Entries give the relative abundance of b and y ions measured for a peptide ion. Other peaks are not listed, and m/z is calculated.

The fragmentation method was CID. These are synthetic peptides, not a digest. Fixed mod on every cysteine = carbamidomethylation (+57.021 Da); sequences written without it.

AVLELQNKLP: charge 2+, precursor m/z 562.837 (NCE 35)
171.113	5	b(2)
284.197	9	b(3)
356.721	3	y(6) 2+
357.250	10	y(3)
413.239	10	b(4)
471.293	17	y(4)
477.785	100	y(8) 2+
505.306	2	b(9) 2+
526.324	15	b(5)
527.319	7	y(9) 2+
599.351	27	y(5)
654.382	8	b(6)
712.435	29	y(6)
768.425	17	b(7)
841.478	27	y(7)
954.562	26	y(8)

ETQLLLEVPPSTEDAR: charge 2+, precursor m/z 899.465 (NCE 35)
585.324	3	b(5)
698.408	6	b(6)
775.358	2	y(7)
827.451	12	b(7)
872.411	100	y(8)
926.519	43	b(8)
971.479	12	y(9)
1100.522	8	y(10)
1213.606	7	y(11)

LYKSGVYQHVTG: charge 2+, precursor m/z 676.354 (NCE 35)
276.155	2	y(3)
277.155	6	b(2)
405.250	4	b(3)
413.214	9	y(4)
430.717	1	y(8) 2+
474.233	4	y(9) 2+
492.282	9	b(4)
538.280	62	y(10) 2+
541.273	4	y(5)
549.303	3	b(5)
588.314	100	b(10) 2+
619.812	13	y(11) 2+
638.838	52	b(11) 2+
648.372	19	b(6)
704.336	18	y(6)
803.405	4	y(7)
811.435	9	b(7)
860.426	17	y(8)
939.493	13	b(8)
947.458	43	y(9)
1075.553	13	y(10)
1076.552	15	b(9)
1175.621	4	b(10)

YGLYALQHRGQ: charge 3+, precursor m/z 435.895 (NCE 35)
147.076	3	y(1)
204.098	1	y(2)
221.092	14	b(2)
249.133	2	y(4) 2+
313.162	2	y(5) 2+
334.176	5	b(3)
360.199	2	y(3)
369.704	5	y(6) 2+
405.222	13	y(7) 2+
486.754	46	y(8) 2+
497.239	10	b(4)
543.296	100	y(9) 2+
551.793	2	b(9) 2+
568.277	3	b(5)
571.807	89	y(10) 2+
580.304	4	b(10) 2+
625.316	3	y(5)
681.361	2	b(6)

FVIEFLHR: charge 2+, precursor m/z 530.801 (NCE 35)
175.119	7	y(1)
247.144	39	b(2)
286.669	3	y(4) 2+
312.178	18	y(2)
360.228	9	b(3)
407.732	100	y(6) 2+
425.262	22	y(3)
443.745	2	b(7) 2+
457.266	12	y(7) 2+
489.271	9	b(4)
572.330	48	y(4)
636.339	6	b(5)
701.373	58	y(5)
749.423	5	b(6)
814.457	98	y(6)
886.482	10	b(7)
913.525	1	y(7)

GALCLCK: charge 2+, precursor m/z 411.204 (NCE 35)
129.066	6	b(2)
147.113	8	y(1)
242.150	10	b(3)
307.143	11	y(2)
347.175	100	y(5) 2+
382.693	6	y(6) 2+
402.181	29	b(4)
420.228	15	y(3)
515.265	6	b(5)
580.258	47	y(4)
675.295	22	b(6)
693.342	32	y(5)

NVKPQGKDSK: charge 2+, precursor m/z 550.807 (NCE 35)
214.119	6	b(2)
234.145	24	y(2)
342.214	2	b(3)
349.172	5	y(3)
434.238	2	b(8) 2+
444.251	31	y(8) 2+
477.267	4	y(4)
493.785	7	y(9) 2+
534.288	7	y(5)
567.325	2	b(5)
624.346	1	b(6)
662.347	2	y(6)
752.441	7	b(7)
759.400	100	y(7)
867.468	38	b(8)
887.495	20	y(8)
954.500	5	b(9)